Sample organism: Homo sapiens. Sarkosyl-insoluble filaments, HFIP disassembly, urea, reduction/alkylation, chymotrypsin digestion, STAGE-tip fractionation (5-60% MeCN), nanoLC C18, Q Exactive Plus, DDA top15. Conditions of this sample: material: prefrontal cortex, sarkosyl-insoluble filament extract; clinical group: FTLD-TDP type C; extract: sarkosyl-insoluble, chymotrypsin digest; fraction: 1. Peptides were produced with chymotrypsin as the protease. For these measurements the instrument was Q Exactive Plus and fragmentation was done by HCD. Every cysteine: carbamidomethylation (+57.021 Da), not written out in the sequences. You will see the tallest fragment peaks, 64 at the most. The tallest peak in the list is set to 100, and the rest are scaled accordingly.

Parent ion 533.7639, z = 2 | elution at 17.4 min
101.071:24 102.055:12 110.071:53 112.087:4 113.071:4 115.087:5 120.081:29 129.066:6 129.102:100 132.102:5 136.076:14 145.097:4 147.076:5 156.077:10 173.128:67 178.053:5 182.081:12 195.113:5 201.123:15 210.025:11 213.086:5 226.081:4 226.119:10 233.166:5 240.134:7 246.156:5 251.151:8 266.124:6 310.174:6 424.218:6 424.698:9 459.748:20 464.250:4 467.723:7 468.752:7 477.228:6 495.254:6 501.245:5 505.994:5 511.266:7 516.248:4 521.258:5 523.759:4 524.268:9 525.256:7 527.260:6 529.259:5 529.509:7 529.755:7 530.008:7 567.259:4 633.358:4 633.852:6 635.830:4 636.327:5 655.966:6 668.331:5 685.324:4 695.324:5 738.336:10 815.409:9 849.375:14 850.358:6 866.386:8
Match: TVQNEANKY
Estimated probability: 0.99
PTMs: none | Calculated monoisotopic mass: 1065.5091 Da | Mass error: +3.9 ppm | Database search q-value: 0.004 | Protein match: Fibrinogen beta chain (FGB, P02675) | Precursor neutral mass: 1065.513 Da
What each peak is: 101.071 [imm(Q)] | 102.055 [imm(E)] | 136.076 [imm(Y)] | 173.128 [a2+] | 182.081 [y1+] | 201.123 [b2+] | 310.174 [y2+] | 424.218 [y3+] | 424.698 [y7-H2O++] | 495.254 [y4+] | 525.256 [prec-NH3++] | 738.336 [y6+] | 849.375 [y7-NH3+] | 866.386 [y7+]